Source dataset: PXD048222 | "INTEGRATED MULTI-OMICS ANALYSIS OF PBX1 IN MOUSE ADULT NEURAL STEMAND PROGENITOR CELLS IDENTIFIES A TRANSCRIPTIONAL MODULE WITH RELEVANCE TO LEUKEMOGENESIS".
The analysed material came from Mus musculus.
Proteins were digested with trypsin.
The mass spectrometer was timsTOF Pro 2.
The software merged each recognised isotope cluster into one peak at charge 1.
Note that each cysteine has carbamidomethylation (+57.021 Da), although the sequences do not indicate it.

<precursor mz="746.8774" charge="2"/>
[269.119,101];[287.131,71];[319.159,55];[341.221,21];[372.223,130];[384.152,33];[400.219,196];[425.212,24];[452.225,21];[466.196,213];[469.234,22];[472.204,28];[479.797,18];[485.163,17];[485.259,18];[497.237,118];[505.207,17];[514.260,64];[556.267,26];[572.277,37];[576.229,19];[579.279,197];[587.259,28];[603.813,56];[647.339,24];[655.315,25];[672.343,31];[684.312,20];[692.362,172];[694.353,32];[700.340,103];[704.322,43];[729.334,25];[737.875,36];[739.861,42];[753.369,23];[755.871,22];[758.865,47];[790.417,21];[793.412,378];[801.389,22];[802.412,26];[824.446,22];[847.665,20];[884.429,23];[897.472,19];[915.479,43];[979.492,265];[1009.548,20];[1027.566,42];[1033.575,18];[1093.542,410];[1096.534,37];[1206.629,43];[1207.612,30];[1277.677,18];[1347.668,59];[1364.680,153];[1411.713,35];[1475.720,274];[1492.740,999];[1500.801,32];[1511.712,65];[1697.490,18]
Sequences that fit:
  GASAINWTLIM[+15.9949]GDK | 0.99
PTMs: oxidation on M11
Molecular formula: C65H105N17O21S
Error: +0.7 ppm
Share of listed intensity explained: 75%
Bond coverage: 9 of 13
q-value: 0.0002
From protein: Mitochondrial 10-formyltetrahydrofolate dehydrogenase (Aldh1l2, Q8K009)
Protein's organism: Mus musculus
Neutral mass: 1491.740 Da
Annotated peaks: precursor = 1492.74, y9 = 1093.54, y7 = 793.41, y8 = 979.49, y4 = 466.20, y5 = 579.28, b5 = 400.22, y6 = 692.36, y12 = 1364.68, a5 = 372.22, b6-NH3 = 497.24, b7 = 700.34, b4-H2O = 269.12, b4 = 287.13, b6 = 514.26, y12-NH3 = 1347.67, y10^2+ = 603.81, y3 = 319.16, y10 = 1206.63, b10 = 1027.57, precursor-H2O^2+ = 737.88, a7 = 672.34, b8 = 801.39, b10-H2O = 1009.55